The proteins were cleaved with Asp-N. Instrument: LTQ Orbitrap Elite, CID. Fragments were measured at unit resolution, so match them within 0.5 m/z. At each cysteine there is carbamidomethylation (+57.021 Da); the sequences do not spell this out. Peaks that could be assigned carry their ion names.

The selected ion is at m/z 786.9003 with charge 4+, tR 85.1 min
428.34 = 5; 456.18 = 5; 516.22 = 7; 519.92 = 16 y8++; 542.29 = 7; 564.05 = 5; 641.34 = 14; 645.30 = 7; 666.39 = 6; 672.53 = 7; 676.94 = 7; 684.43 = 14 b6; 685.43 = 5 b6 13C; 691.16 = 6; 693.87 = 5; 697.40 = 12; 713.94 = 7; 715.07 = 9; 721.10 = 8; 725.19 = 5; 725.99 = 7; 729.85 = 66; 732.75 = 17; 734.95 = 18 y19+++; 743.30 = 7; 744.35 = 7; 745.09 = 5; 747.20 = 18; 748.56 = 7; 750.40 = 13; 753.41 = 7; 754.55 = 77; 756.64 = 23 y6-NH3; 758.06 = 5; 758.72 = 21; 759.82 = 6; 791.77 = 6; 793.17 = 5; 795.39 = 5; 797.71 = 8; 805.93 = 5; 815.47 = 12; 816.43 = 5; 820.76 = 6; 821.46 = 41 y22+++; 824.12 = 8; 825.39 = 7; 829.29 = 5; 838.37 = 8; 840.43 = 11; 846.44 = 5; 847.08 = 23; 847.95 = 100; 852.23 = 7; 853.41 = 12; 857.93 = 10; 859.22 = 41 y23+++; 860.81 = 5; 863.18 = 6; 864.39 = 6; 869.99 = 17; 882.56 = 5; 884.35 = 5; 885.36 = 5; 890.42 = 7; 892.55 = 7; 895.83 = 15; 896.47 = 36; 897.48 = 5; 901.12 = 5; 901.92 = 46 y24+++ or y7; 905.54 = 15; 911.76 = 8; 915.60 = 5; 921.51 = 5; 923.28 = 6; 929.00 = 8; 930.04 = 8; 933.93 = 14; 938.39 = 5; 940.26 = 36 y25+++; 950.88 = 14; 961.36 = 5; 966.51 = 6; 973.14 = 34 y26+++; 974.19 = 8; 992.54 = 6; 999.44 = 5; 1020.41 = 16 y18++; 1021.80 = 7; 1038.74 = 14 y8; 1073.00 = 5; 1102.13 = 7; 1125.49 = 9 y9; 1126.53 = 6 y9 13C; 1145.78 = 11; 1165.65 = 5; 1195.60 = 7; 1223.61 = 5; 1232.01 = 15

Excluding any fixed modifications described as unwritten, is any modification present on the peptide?
No, there is none to report.

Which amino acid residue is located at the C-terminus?
L/I, leucine or isoleucine.

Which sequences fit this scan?
#1 DIVDKIATSYGCKPVAGMLSHQQEREVI, 99%

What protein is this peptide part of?
Curved DNA-binding protein (cdb4, Q09184), residues 170 to 197.

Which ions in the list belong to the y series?
y8, y9, y18, y19, y22, y23, y25 and y26.

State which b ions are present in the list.
b6.

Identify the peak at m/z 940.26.
m/z 940.26 is identified as y25+++, representing the last 25 residues (DKIATSYGCKPVAGMLSHQQEREVI), charge 3+.